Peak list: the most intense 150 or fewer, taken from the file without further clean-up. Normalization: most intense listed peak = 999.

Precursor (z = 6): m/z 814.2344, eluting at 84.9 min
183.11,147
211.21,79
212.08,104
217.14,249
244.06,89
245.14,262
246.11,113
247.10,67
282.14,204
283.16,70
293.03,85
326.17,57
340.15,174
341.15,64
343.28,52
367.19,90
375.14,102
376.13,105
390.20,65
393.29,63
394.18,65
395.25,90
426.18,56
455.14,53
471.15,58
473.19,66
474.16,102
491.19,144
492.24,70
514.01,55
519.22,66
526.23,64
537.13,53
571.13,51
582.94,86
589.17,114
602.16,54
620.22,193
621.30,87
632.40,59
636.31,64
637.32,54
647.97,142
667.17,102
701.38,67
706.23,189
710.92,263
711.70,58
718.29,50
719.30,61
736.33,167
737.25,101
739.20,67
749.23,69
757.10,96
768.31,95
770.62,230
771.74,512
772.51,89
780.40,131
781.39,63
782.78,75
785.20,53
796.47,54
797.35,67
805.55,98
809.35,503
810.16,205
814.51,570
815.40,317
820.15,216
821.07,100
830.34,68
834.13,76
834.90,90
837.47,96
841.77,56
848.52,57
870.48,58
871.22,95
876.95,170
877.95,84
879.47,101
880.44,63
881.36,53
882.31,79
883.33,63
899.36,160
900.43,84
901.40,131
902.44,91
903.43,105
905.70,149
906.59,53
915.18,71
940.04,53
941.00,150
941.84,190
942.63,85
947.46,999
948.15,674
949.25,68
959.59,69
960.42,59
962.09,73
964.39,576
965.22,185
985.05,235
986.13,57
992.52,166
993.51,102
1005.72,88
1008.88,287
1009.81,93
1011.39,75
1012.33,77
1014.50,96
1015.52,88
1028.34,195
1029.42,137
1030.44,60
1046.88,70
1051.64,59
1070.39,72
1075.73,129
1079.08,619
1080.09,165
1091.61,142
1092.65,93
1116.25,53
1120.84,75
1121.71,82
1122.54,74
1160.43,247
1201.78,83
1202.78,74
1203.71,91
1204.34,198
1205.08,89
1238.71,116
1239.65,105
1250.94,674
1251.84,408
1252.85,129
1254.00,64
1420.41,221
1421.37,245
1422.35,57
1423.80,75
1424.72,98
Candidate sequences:
1. MNEVDFYEPFMDEPIAIPNKPYTEEELVEFVKEHQRPTLR (very high)
Modified residues: none
Molecular formula: C221H331N53O68S2
Theoretical neutral mass: 4879.3513 Da
Protein: Calsequestrin-2 (CASQ2, O14958)
Protein positions: 211-250
Residues whose order the peaks leave open: M1-E3, P9-E13, P14-I17, P18-K20, P21-E24, E25-L27, V28-V31, K32-R40
Annotated peaks:
mz,ion
375.14,b3
474.16,b4
582.94,y9^2
589.17,b5
718.29,b6-H2O
719.30,b6-NH3
736.33,b6
737.25,b6 iso1
770.62,y6 or y12^2
820.15,y13^2
882.31,b7-NH3
899.36,b7
900.43,b7 iso1
947.46,y23^3
1005.72,y16^2
1011.39,b8-NH3
1028.34,b8
1029.42,b8 iso1
1079.08,y27^3
1250.94,y20^2
1420.41,y23^2

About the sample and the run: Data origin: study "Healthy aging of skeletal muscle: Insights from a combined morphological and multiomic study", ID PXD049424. The sample originates from Homo sapiens. Enzyme: trypsin. These are HCD spectra acquired on Orbitrap Fusion Lumos. Fragment m/z values are accurate only to about 0.5.